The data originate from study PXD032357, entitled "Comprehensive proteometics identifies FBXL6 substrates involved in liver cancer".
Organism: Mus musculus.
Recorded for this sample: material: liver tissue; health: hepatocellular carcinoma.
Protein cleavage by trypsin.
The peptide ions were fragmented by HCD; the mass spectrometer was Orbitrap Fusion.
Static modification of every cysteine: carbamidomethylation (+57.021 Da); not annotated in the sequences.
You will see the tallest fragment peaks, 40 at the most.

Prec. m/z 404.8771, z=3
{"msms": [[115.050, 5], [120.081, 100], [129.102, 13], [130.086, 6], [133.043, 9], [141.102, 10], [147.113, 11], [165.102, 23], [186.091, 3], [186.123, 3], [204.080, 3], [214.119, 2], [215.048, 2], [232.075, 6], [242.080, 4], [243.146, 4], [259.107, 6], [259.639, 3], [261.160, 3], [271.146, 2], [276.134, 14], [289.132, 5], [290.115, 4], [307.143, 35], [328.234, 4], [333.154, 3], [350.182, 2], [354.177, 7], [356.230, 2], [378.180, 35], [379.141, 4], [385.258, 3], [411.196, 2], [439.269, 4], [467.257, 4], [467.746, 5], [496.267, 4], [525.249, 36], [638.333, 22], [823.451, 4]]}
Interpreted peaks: imm. F 120.081 | y4 525.249 | y2 307.143 | y3 378.180 | y5 638.333 | b2 276.134 | y1-H2O 129.102 | y1 147.113 | imm. C(cam) 133.043 | y1-NH3 130.086 | b2-NH3 259.107 | int AC 232.075 | y2-H2O 289.132 | int FAC 379.141 | y2-NH3 290.115 | int K[GG]L-CO 328.234 | int LF 261.160 | int AC-CO 204.080 | b3 333.154 | int K[GG]L 356.230
Leading candidate: FQGK[GG]LFACK (almost certain)
Monoisotopic mass: 1211.6121 Da
Species: Mus musculus
Observed mass: 1211.609 Da